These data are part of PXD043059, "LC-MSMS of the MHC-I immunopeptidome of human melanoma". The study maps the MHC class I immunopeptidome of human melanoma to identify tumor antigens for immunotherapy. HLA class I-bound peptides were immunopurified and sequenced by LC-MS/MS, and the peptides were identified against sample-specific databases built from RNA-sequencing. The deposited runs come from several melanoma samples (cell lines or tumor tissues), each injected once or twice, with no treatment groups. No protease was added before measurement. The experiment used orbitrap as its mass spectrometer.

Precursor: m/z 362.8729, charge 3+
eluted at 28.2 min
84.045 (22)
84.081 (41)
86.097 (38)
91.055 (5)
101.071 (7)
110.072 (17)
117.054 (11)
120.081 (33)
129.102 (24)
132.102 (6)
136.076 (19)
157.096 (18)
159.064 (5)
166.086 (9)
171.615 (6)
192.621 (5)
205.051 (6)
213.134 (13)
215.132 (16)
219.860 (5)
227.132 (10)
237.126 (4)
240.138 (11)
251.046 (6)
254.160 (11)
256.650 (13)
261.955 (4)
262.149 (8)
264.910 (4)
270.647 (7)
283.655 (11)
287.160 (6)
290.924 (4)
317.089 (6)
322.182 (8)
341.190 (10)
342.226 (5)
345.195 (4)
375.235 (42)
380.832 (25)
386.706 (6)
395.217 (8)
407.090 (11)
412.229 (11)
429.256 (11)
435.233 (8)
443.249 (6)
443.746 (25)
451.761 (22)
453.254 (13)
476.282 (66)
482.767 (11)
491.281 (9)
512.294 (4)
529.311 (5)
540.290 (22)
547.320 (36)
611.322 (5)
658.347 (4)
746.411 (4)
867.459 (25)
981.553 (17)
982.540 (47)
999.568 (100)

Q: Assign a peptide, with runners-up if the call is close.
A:
#1 SPRAQATSRL (very strong, 99%)

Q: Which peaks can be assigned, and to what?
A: 84.045 (immonium Q-NH3), 86.097 (immonium L/I), 101.071 (immonium Q), 132.102 (y1), 157.096 (a2), 254.160 (PR internal), 270.647 (b5²⁺), 341.190 (b3), 375.235 (y3), 412.229 (b4), 443.249 (y8-NH3²⁺), 451.761 (y8²⁺), 453.254 (PRAQ internal), 476.282 (y4), 491.281 (y9-H2O²⁺), 512.294 (a5), 529.311 (y5-H2O), 540.290 (b5), 547.320 (y5), 611.322 (b6), 658.347 (y6-NH3), 746.411 (y7), 981.553 (y9-H2O), 982.540 (y9-NH3), 999.568 (y9)

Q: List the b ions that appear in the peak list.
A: b3, b4, b5 and b6.

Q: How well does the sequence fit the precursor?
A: The error is +2.5 ppm relative to the theoretical m/z of 362.8720.